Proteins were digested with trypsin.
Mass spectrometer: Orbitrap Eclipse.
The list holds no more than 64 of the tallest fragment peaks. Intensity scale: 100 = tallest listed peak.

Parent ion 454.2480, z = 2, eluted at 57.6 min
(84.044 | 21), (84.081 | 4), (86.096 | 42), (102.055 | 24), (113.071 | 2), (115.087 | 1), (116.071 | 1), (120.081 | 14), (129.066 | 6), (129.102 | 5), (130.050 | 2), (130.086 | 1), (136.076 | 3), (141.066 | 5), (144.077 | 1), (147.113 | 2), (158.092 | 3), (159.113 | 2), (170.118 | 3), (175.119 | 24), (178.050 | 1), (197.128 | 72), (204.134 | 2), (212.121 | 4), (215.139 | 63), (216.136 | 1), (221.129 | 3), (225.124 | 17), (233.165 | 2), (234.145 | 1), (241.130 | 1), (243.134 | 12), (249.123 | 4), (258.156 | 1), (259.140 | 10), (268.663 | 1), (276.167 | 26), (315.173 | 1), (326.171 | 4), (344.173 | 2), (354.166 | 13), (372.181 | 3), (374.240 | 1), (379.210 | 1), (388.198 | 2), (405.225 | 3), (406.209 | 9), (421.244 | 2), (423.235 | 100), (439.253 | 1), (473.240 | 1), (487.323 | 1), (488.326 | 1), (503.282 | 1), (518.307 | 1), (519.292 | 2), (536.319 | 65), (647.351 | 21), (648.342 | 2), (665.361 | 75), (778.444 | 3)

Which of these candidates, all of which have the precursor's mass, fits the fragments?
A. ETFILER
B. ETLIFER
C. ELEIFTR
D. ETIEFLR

Candidate C. Matches (b and y ions) = 2 for A, 2 for B, 9 for C and 2 for D.

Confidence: very strong, 99%
Peak identities: 84.044 = Imm-E-H2O | 86.096 = Imm-L/I | 102.055 = a1 | 120.081 = Imm-F | 158.092 = y1-NH3 | 175.119 = y1 | 215.139 = a2 | 221.129 = int FT-CO | 225.124 = b2-H2O | 243.134 = b2 | 249.123 = int FT | 258.156 = y2-H2O | 259.140 = y2-NH3 | 268.663 = y4 2+ | 276.167 = y2 | 354.166 = b3-H2O | 372.181 = b3 | 405.225 = y3-H2O | 406.209 = y3-NH3 | 423.235 = y3 | 518.307 = y4-H2O | 519.292 = y4-NH3 | 536.319 = y4 | 647.351 = y5-H2O | 648.342 = y5-NH3 | 665.361 = y5 | 778.444 = y6